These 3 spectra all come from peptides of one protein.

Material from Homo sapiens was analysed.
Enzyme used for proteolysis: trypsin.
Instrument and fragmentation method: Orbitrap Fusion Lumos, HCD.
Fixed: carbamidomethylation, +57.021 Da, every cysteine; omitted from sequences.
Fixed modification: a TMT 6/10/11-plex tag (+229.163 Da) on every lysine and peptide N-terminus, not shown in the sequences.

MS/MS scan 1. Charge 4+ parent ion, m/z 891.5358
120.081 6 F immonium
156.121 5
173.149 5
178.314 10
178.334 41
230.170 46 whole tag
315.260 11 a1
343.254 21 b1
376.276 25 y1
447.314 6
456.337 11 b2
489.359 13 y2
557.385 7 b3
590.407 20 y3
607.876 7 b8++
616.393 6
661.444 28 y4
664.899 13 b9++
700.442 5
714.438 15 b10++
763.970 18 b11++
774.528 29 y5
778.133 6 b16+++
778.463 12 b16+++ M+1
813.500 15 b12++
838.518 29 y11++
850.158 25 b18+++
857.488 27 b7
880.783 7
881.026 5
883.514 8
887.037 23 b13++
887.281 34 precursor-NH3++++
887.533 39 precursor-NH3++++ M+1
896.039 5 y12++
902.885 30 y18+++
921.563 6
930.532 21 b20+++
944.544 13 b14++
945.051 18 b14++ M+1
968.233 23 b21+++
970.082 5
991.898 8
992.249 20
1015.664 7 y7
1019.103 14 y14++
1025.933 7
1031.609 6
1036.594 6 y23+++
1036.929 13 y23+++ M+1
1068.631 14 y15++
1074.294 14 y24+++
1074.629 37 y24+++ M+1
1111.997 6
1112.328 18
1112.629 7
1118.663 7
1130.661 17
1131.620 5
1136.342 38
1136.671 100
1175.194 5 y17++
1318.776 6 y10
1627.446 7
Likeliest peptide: ILTGGADKNVVVFDKSSEQILATLK
ID confidence: confident

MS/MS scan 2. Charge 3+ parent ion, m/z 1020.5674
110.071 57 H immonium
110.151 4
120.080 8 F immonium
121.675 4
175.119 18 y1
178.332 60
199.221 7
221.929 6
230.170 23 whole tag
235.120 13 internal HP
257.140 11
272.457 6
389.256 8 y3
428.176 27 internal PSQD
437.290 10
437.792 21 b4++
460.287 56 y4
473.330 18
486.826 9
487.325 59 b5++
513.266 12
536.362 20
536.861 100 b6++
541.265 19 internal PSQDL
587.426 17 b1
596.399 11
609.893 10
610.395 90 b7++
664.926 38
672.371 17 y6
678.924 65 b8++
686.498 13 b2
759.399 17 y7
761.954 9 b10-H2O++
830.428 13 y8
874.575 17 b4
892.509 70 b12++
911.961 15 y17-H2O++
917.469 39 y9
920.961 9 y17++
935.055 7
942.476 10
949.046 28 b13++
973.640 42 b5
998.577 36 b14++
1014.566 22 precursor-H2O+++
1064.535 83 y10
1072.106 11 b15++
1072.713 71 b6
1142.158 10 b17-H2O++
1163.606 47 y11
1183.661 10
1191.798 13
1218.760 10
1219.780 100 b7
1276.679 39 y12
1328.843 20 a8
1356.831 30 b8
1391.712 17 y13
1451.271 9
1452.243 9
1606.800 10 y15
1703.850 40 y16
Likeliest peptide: KVTSVVFHPSQDLVFSASPDATIR
ID confidence: confident

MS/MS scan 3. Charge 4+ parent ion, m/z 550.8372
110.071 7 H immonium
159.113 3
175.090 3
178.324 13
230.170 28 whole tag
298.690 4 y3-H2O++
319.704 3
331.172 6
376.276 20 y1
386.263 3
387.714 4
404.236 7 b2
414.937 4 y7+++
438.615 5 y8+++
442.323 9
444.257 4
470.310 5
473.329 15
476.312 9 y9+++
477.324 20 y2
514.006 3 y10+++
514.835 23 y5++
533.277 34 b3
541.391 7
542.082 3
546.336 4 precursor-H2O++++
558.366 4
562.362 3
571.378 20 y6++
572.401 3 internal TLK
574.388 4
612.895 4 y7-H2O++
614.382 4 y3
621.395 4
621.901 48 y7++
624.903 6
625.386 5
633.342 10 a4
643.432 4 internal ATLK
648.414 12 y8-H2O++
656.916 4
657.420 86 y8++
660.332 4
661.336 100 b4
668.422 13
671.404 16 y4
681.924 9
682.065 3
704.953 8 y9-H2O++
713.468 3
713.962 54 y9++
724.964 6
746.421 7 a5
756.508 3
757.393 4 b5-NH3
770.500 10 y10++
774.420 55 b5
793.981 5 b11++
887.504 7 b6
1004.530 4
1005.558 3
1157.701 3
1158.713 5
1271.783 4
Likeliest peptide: SSEQILATLKGHTK
ID confidence: confident

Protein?
Pre-mRNA-processing factor 19 (PRPF19, Q9UMS4).

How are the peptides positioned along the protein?
ILTGGADKNVVVFDKSSEQILATLK (237-261), SSEQILATLKGHTK (252-265), KVTSVVFHPSQDLVFSASPDATIR (266-289).

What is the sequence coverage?
11% (53 of 504 residues).